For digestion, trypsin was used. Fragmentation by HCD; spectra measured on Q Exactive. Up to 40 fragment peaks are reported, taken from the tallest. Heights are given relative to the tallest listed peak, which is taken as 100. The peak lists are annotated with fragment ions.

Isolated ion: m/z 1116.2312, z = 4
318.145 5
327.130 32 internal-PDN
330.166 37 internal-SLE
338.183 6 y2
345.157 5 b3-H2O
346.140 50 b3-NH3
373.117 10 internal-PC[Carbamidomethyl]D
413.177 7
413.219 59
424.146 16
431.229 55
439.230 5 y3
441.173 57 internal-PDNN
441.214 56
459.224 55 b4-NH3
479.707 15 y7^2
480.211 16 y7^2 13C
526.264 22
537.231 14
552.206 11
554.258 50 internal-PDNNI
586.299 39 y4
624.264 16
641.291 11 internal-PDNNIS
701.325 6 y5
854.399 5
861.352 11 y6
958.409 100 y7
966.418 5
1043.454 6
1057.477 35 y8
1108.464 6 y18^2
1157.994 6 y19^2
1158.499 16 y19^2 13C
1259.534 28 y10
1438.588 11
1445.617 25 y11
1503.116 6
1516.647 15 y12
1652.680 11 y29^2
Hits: {"QFSLEPDNNISGGVEGEDC[Carbamidomethyl]VVMESNTHAWSDVPC[Carbamidomethyl]DFTYR": "fairly confident, 90%"}
Share of listed intensity explained: 69% | Bond coverage: 13 of 38 | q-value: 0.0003 | Observed mass: 4460.896 Da